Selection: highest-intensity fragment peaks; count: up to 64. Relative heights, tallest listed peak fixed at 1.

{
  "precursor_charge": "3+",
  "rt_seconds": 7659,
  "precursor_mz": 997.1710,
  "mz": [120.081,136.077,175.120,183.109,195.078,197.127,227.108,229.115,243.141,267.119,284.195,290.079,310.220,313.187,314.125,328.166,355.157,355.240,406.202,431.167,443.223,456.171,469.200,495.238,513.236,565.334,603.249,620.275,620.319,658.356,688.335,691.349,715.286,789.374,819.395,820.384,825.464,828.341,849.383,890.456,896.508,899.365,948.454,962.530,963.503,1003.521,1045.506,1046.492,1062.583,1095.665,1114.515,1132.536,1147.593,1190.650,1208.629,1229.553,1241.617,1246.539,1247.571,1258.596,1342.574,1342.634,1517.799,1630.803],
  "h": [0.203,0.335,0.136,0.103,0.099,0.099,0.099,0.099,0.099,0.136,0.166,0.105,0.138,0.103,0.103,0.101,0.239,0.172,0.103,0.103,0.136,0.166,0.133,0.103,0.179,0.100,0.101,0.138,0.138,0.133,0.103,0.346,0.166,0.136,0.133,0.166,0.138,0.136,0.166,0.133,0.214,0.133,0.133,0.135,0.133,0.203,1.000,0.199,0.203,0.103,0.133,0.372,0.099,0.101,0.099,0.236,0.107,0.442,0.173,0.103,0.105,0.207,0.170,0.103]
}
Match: LGLALNFSVFYYEILNSPEQAC(+57.02)ELAK [good]
Chemical formula: C138H209N31O41S; Theoretical neutral mass: 2988.4943 Da; Precursor mass error: -1.0 ppm; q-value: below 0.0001; Order not fixed by the main ion series: L1-L3, L5-F10, Y11-E13, I14-N16, C22-K26
Peaks accounted for: [(620.319, "y5+"), (691.349, "y6+"), (819.395, "y7+"), (948.454, "y8+"), (1045.506, "y9+"), (1132.536, "y10+"), (284.195, "b3+"), (355.240, "b4+"), (1062.583, "b10+"), (1517.799, "b13+"), (1114.515, "y10-H2O+"), (1229.553, "y11-NH3+"), (1342.634, "y12-NH3+"), (565.334, "b6-NH3+"), (1208.629, "b11-NH3+"), (406.202, "int(YEI)"), (603.249, "int(FYYE)"), (120.081, "imm(F)"), (136.077, "imm(Y)")]

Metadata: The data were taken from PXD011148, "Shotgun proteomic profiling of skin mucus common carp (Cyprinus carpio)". Source organism: Cyprinus carpio. Experimental condition: material: skin mucus; treatment: Ichthyophthirius multifiliis exposure by cohabitation; time: 9 days post-exposure; group: exposed 9 days. Protease: trypsin. The spectra were recorded on TripleTOF 5600.